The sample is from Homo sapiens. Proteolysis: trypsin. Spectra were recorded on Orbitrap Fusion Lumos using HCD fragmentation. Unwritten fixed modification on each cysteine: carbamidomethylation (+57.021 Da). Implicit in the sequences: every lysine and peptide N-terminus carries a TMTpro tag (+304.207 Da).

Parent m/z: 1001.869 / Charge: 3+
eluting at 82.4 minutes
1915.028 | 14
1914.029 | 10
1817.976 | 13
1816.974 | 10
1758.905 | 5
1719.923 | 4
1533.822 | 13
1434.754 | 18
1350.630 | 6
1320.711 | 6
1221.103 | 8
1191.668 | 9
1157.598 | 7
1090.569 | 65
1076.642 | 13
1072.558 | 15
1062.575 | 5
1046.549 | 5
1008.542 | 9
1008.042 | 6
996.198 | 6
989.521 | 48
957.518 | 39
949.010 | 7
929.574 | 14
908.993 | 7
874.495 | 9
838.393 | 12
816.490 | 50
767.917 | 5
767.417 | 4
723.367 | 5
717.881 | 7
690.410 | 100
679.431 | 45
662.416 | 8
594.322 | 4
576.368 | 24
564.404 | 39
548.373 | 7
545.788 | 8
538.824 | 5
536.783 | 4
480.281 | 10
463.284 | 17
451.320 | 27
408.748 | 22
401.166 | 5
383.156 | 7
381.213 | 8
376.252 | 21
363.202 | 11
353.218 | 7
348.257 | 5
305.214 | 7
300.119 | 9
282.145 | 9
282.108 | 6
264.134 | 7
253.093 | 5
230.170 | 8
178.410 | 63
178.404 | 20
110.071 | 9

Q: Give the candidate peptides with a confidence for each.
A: ASLNPSDTPPSVVNEDFLHDLK
P(correct): 0.99
Alternative assignments: none close

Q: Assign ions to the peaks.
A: 451.320 = y1+ +K | 564.404 = y2+ +L | 679.431 = y3+ +D | 816.490 = y4+ +H | 408.748 = y4++ | 929.574 = y5+ +L | 1076.642 = y6+ +F | 538.824 = y6++ | 1191.668 = y7+ +D | 1320.711 = y8+ +E | 1434.754 = y9+ +N | 717.881 = y9++ | 1533.822 = y10+ +V | 767.417 = y10++ | 1719.923 = y12+ +SV | 1816.974 = y13+ +P | 908.993 = y13++ | 1914.029 = y14+ +P | 957.518 = y14++ | 1008.042 = y15++ +T | 1157.598 = y18++ +PSD | 376.252 = b1+ +A | 463.284 = b2+ +S | 576.368 = b3+ +L | 690.410 = b4+ +N | 874.495 = b6+ +PS | 989.521 = b7+ +D | 1090.569 = b8+ +T | 949.010 = y14-NH3++ | 1072.558 = b8-H2O+ | 348.257 = a1+ | 548.373 = a3+ | 662.416 = a4+ | 1062.575 = a8+ | 996.198 = precursor-NH3+++ | 253.093 = internal HD | 264.134 = internal PPS-H2O | 282.108 = internal PSD-H2O | 282.145 = internal PPS | 300.119 = internal PSD | 381.213 = internal PPSV | 401.166 = internal PSDT | 480.281 = internal PPSVV | 594.322 = internal PPSVVN | 110.071 = immonium H | 305.214 = intact tag | 767.917 = y10++ isotope | 1008.542 = y15++ isotope | 1817.976 = y13+ isotope | 1915.028 = y14+ isotope

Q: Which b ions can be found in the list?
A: b1, b2, b3, b4, b6, b7 and b8.

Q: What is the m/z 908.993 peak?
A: m/z 908.993 is labelled y13++, which refers to the last 13 residues (PSVVNEDFLHDLK), charge 2+.

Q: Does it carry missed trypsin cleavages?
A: No missed cleavages.

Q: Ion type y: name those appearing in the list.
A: y1, y2, y3, y4, y5, y6, y7, y8, y9, y10, y12, y13, y14, y15 and y18.